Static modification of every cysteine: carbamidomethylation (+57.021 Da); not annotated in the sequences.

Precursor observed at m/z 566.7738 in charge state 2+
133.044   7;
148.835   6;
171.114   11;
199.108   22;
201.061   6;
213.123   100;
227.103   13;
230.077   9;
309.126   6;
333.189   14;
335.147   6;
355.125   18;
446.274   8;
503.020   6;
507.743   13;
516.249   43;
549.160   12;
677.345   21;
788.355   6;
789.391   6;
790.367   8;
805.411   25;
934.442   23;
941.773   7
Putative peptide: TPEQCALASR
Est. probability: 99%
Chemical formula: C45H77N15O17S
Theoretical neutral mass: 1131.5343 Da
Error: -1.1 ppm
Explained intensity: 44%
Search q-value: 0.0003
From protein: DNA, SC003 (AO090003001417, Q2UIZ4)
Measured neutral mass: 1131.533 Da
Assignments: 133.04 Imm-C(cam), 171.11 a2, 199.11 b2, 227.10 int(PE), 333.19 y3, 446.27 y4, 507.74 y9-NH3 2+, 516.25 y9 2+, 677.35 y6, 934.44 y8

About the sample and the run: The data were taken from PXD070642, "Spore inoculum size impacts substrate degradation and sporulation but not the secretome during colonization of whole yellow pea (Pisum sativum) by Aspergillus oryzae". Species in the dataset: Lathyrus oleraceus and Aspergillus oryzae RIB40. The study asks how spore inoculum size affects solid-state fermentation of whole yellow pea by Aspergillus oryzae, grown for 7 days. Aqueous extracts of colonized peas from different inoculum sizes were compared by secretome proteomics, alongside enzyme assays, colonization, biomass loss and sporulation. For digestion, trypsin was used. Measurements were performed with Orbitrap Exploris 480 as the instrument.